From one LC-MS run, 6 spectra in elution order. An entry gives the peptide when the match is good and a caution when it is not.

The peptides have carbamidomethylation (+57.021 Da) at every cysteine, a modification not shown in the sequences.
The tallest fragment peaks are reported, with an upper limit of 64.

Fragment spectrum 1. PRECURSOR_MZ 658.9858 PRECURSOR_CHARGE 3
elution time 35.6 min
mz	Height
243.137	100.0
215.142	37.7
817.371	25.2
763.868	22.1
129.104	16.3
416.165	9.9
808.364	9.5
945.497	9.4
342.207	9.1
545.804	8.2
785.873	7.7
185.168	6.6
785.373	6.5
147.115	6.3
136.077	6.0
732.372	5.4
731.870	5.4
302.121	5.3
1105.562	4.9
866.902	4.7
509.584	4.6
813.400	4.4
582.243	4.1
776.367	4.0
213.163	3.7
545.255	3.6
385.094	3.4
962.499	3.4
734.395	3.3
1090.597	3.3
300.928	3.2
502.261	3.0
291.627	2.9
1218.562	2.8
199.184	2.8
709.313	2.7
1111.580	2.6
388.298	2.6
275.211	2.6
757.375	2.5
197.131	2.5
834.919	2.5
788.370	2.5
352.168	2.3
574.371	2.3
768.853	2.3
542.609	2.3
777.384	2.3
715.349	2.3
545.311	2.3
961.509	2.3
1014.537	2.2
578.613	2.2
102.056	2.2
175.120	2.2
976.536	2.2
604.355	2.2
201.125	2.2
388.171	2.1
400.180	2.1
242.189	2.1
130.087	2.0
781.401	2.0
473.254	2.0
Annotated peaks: 102.056 imm E; 129.104 y1-H2O; 130.087 y1-NH3; 147.115 y1; 197.131 int VP; 215.142 a2; 242.189 int LK; 243.137 b2; 275.211 y2; 302.121 int PGM(ox); 342.207 b3; 388.298 y3; 416.165 int PGM(ox)N; 473.254 y8 2+; 574.371 y5; 734.395 y6; 757.375 b7; 768.853 y13 2+; 785.373 y14-CH4SO 2+; 785.873 y14-CH4SO 2+ 13C; 808.364 y14-H2O 2+; 817.371 y14 2+; 866.902 y15 2+; 945.497 y8; 1218.562 y10
Interpretation: LEVPGM(ox)NP(ox)CPNCGELKK
Estimated confidence: 55%
Alternative assignments: LEVP(ox)GM(ox)NPCPNCGELKK, probability 20%
Same sequence; the site is what is uncertain.

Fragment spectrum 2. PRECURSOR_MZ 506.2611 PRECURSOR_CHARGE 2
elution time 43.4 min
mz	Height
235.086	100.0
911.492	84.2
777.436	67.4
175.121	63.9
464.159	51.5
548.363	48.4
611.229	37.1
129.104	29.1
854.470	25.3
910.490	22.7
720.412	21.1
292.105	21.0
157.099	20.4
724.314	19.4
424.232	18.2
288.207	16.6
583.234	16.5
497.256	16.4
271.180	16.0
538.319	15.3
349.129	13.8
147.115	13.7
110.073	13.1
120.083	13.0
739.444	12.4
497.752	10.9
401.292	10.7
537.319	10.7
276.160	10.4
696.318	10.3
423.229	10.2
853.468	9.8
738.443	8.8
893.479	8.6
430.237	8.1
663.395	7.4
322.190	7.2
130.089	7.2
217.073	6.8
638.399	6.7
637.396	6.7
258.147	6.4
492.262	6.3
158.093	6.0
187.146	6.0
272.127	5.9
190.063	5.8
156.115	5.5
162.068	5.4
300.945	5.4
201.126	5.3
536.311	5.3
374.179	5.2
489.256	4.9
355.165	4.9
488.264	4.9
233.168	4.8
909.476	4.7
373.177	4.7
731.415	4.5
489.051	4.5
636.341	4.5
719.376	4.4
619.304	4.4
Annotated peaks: 110.073 imm H; 120.083 imm F; 158.093 y1-NH3; 175.121 y1; 217.073 b2-H2O; 235.086 b2; 271.180 y2-NH3; 288.207 y2; 292.105 b3; 349.129 b4; 401.292 y3; 464.159 b5; 497.256 precursor-H2O 2+; 497.752 precursor-NH3 2+; 548.363 y4; 583.234 a6; 611.229 b6; 663.395 y5; 696.318 a7; 720.412 y6; 724.314 b7; 777.436 y7
Interpretation: HN(-nh3)GGDFILR
Estimated confidence: 75%

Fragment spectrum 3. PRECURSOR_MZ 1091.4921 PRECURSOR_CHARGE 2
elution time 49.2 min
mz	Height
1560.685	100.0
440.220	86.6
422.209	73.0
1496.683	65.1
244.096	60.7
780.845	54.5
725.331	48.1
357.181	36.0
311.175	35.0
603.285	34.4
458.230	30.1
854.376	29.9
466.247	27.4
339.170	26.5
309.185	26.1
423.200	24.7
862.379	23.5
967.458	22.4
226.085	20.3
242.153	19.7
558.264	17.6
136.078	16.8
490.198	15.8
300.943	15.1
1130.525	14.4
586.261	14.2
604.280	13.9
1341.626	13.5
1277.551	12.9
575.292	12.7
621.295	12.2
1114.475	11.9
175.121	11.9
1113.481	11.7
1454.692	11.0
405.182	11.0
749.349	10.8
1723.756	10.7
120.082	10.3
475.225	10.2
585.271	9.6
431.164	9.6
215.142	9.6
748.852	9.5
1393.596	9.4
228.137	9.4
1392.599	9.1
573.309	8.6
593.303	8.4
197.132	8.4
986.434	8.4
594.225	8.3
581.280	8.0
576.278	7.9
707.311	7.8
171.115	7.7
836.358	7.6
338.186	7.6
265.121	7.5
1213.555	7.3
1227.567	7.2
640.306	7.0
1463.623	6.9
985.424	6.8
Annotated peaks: 136.078 imm Y; 175.121 y1; 197.132 int LT-H2O; 215.142 int LT; 226.085 b2-H2O; 228.137 int NL; 244.096 b2; 265.121 int TY; 338.186 y2; 339.170 b3-H2O; 357.181 b3; 431.164 int PADM(ox); 440.220 b4-H2O; 458.230 b4; 466.247 y3; 581.280 y4; 593.303 a5; 603.285 b5-H2O; 621.295 b5; 707.311 int PADM(ox)YL; 725.331 y6; 780.845 y13 2+; 836.358 y7-H2O; 854.376 y7; 862.379 y14 2+; 967.458 y8; 1130.525 y9; 1277.551 y10; 1392.599 y11; 1393.596 y11 13C; 1463.623 y12; 1496.683 y13-CH4SO; 1560.685 y13; 1723.756 y14
Interpretation: ENLTYPADM(ox)YLEGSDQYR isolated at M+1
Estimated confidence: 99%

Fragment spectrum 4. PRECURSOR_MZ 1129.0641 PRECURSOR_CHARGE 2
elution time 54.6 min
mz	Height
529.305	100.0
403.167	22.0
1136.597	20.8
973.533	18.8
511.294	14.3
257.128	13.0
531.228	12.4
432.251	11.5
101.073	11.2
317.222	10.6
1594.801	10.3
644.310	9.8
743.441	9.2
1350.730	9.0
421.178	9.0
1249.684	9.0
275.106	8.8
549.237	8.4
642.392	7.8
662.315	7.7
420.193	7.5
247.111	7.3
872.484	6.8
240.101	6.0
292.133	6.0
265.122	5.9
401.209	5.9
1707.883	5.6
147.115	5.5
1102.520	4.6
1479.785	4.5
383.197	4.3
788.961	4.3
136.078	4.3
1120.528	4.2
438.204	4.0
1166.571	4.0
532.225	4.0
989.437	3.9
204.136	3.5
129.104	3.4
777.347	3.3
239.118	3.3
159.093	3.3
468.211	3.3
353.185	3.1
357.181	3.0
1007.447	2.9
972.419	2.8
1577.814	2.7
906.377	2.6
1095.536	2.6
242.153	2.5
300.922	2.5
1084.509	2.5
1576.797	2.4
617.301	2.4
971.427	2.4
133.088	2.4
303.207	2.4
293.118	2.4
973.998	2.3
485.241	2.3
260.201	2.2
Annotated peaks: 101.073 imm Q; 129.104 y1-H2O; 136.078 imm Y; 147.115 y1; 242.153 int QL; 257.128 int QQ; 260.201 y2; 265.122 a2; 275.106 b2-H2O; 292.133 int YQ; 293.118 b2; 317.222 y3; 357.181 int QLD; 383.197 int LPN(deam)G; 403.167 b3-H2O; 420.193 int YQQ; 421.178 b3; 432.251 y4; 485.241 int QQLD; 529.305 y5; 531.228 b4-H2O; 549.237 b4; 642.392 y6; 644.310 b5-H2O; 662.315 b5; 743.441 y7; 777.347 b6; 872.484 y8; 973.533 y9; 973.998 y17-NH3 2+; 989.437 b8-H2O; 1007.447 b8; 1102.520 b9-H2O; 1120.528 b9; 1136.597 y10; 1249.684 y11; 1350.730 y12; 1479.785 y13; 1576.797 y14-H2O; 1594.801 y14; 1707.883 y15
Interpretation: EYQQLDETLYTETLPN(deam)GLK isolated at M+1
Estimated confidence: 90%

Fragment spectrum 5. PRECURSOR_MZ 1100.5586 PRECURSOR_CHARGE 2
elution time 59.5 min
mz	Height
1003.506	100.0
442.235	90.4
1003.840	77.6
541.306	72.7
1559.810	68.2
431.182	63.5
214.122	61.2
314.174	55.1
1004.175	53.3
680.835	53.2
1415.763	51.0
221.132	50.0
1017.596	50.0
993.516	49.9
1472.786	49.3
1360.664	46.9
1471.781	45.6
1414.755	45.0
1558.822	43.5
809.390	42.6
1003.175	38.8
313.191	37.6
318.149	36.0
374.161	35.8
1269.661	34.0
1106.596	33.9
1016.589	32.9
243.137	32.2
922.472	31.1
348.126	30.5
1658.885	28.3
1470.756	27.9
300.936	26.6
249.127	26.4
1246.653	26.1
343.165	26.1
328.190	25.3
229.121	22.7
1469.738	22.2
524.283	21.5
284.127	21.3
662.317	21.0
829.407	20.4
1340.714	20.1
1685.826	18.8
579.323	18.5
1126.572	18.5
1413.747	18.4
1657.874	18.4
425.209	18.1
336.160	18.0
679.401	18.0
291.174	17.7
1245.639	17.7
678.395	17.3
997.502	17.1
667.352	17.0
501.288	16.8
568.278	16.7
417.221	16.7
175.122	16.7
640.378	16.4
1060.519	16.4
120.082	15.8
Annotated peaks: 120.082 imm F; 175.122 y1; 243.137 b2; 314.174 b3; 662.317 y5; 809.390 y6; 922.472 y7; 993.516 y8; 1106.596 y9; 1269.661 y10; 1340.714 y11; 1469.738 y12; 1685.826 y14
Interpretation: IEAVTSEEAYLALFEEQTR isolated at M+1
Estimated confidence: 99%

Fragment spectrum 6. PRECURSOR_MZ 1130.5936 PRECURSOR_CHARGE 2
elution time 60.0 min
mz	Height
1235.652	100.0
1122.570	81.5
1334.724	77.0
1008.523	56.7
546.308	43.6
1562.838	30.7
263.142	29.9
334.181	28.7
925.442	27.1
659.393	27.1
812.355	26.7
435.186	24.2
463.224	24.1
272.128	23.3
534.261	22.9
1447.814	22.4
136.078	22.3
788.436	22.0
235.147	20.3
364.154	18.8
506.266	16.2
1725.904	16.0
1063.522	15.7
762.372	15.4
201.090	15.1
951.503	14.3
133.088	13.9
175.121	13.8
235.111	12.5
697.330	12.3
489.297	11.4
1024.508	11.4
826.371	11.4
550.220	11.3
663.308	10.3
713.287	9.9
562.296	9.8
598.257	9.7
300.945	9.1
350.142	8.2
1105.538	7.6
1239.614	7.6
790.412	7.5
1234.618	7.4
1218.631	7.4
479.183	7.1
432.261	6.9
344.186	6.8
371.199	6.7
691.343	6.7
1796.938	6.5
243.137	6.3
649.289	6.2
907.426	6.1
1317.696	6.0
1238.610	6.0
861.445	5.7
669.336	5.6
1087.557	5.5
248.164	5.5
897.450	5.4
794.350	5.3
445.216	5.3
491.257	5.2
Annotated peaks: 136.078 imm Y; 175.121 y1; 201.090 int AE; 235.111 int YA; 235.147 a2; 243.137 int EL; 263.142 b2; 272.128 int AEA; 334.181 b3; 350.142 int AYD; 364.154 int YAE; 432.261 y4; 445.216 b4-H2O; 463.224 b4; 479.183 int EAYD; 491.257 int YDIV; 506.266 a5; 534.261 b5; 546.308 y6; 659.393 y7; 669.336 a6; 697.330 b6; 788.436 y8; 794.350 b7-H2O; 812.355 b7; 897.450 a8; 907.426 b8-H2O; 925.442 b8; 951.503 y9; 1008.523 y10; 1024.508 b9; 1105.538 y11-NH3; 1122.570 y11; 1218.631 y12-NH3; 1234.618 b11-NH3; 1235.652 y12; 1317.696 y13-NH3; 1334.724 y13; 1447.814 y14; 1562.838 y15; 1725.904 y16; 1796.938 y17
Interpretation: VYAEAYDIVLNGYELGGGSLR isolated at M+1
Estimated confidence: 90%

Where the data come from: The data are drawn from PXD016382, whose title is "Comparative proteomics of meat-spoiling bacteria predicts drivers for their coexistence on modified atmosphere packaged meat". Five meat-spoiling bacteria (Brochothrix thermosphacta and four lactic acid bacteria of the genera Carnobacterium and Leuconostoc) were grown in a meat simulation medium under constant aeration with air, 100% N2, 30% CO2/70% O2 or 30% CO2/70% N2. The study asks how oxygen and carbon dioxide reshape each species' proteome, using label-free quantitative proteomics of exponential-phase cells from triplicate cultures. Recorded for this sample: material: bacterial cells; medium: meat simulation medium; time: exponential growth phase. enzyme=trypsin. Spectra from Q Exactive HF-X, fragmentation method HCD.